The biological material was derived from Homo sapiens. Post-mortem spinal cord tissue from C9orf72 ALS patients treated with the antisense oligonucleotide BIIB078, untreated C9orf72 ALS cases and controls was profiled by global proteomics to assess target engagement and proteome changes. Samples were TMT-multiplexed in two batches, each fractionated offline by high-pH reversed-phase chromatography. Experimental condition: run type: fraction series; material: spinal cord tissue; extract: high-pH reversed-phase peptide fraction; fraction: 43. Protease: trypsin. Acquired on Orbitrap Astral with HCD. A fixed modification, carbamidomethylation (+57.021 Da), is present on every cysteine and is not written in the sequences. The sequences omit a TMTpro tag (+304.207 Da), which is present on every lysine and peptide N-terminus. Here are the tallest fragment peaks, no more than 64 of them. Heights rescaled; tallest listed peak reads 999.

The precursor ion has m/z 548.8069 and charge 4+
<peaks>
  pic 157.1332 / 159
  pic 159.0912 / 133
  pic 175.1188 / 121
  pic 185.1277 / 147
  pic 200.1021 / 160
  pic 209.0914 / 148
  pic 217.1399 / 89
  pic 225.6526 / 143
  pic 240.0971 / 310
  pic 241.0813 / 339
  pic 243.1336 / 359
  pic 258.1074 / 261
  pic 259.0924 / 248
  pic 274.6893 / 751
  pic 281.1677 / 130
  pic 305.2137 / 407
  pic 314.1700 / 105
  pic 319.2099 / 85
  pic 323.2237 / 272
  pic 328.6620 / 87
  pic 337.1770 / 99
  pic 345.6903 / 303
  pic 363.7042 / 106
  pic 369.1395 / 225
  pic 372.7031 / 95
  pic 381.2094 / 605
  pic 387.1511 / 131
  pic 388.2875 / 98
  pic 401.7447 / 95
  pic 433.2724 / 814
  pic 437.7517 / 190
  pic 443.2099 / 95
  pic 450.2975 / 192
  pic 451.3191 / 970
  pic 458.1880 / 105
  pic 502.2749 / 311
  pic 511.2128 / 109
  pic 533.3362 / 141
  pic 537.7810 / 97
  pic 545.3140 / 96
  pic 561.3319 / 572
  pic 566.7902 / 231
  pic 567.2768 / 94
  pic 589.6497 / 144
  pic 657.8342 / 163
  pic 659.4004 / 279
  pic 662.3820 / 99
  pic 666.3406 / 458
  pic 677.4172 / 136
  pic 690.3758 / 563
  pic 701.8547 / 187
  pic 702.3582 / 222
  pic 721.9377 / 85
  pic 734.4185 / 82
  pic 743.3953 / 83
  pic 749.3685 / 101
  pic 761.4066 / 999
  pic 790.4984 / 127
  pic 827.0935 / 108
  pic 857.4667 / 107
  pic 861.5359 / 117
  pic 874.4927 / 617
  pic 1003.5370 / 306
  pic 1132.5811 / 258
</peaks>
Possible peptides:
* QQEALEEQAALEPK: 99%
Mods: only the fixed ones
Chemical formula: C83[13C]14H160N20[15N]4O32
Monoisotopic mass: 2191.1982 Da
Error: +0.2 ppm
Bonds covered: 12 of 13
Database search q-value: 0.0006
Protein match: CDK5 regulatory subunit-associated protein 3 (CDK5RAP3, Q96JB5)
Species: Homo sapiens
Order not shown by the fragments: Q8-A9
Assignments: [(451.3191, "y1"), (274.6893, "y2++"), (677.4172, "y3"), (790.4984, "y4"), (861.5359, "y5"), (433.2724, "b1"), (561.3319, "b2"), (690.3758, "b3"), (761.4066, "b4"), (874.4927, "b5"), (1003.5370, "b6"), (1132.5811, "b7"), (659.4004, "y3-H2O"), (743.3953, "b4-H2O"), (857.4667, "b5-NH3"), (533.3362, "a2"), (662.3820, "a3"), (157.1332, "int. AL-CO"), (185.1277, "int. AL"), (200.1021, "int. QA"), (240.0971, "int. QE-H2O"), (241.0813, "int. EE-H2O"), (243.1336, "int. LE"), (258.1074, "int. QE"), (259.0924, "int. EE"), (314.1700, "int. EAL"), (369.1395, "int. EEQ-H2O"), (387.1511, "int. EEQ"), (443.2099, "int. EALE"), (458.1880, "int. EEQA"), (305.2137, "cleaved tag")]